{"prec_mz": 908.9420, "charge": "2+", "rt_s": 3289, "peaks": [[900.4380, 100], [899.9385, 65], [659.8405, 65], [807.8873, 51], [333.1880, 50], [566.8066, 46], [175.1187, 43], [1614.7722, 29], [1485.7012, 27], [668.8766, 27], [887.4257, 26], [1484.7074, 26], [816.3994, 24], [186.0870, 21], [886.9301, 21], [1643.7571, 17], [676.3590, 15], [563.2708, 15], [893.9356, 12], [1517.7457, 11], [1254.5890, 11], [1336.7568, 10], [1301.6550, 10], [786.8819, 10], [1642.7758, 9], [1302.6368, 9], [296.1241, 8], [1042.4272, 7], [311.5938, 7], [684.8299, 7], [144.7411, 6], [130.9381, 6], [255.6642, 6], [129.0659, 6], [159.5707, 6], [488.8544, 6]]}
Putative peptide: GQPSEGESRNVLTESAR [0.90]
PTMs: none | Molecular formula: C72H121N25O30 | Mass error: -0.9 ppm | Intensity explained: 76% | Bonds covered: 7 of 16 | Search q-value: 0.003 | From protein: Glutamine amidotransferase-like class 1 domain-containing protein 3, mitochondrial (GATD3, P0DPI2) | Taxon: Homo sapiens | Measured neutral mass: 1815.869 Da | Residues whose order the peaks leave open: G1-Q2, P3-E5, G6-E7, S8-V11, T13-E14, S15-A16
What each peak is: 900.4380 [prec-NH3^2] | 899.9385 [prec-H2O^2] | 659.8405 [y_12^2] | 807.8873 [y_15-NH3^2] | 333.1880 [y_3] | 566.8066 [y_10^2] | 175.1187 [y_1] | 1614.7722 [y_15-NH3] | 1485.7012 [b_14+i] | 1484.7074 [b_14] | 816.3994 [y_15^2] | 186.0870 [b_2] | 676.3590 [y_6] | 563.2708 [y_5] | 1517.7457 [y_14-NH3] | 1254.5890 [b_12] | 1301.6550 [y_12-NH3] | 1642.7758 [b_16]

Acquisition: Organisms in this study: Homo sapiens and Mus musculus. For digestion, trypsin was used. The peptides were measured on Q Exactive.